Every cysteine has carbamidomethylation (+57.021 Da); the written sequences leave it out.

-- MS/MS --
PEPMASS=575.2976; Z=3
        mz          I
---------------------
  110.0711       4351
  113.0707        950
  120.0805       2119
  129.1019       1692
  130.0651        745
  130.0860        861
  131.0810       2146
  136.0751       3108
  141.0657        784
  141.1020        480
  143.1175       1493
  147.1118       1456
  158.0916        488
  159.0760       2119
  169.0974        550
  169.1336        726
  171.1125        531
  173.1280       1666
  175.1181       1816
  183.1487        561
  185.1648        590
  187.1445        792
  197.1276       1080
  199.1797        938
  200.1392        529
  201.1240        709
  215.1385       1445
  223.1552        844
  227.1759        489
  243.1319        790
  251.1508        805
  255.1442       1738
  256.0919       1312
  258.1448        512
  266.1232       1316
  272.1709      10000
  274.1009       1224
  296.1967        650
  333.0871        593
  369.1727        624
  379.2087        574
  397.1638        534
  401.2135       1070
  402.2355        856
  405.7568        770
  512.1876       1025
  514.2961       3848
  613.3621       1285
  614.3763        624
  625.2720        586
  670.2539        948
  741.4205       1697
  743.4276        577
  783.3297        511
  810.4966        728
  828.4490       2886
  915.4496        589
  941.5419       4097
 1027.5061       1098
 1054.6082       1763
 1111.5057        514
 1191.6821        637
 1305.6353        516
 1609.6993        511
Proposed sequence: unassigned
Observed mass: 1722.871 Da

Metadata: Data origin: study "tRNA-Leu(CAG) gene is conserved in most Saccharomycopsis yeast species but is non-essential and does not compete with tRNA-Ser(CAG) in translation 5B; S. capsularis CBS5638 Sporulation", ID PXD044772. In terms of species, the sample is from Saccharomycopsis capsularis. Peptides were produced with trypsin as the protease. The instrument in this experiment was Q Exactive. Fragment m/z values are singly charged equivalents where a charge could be assigned, and as recorded otherwise.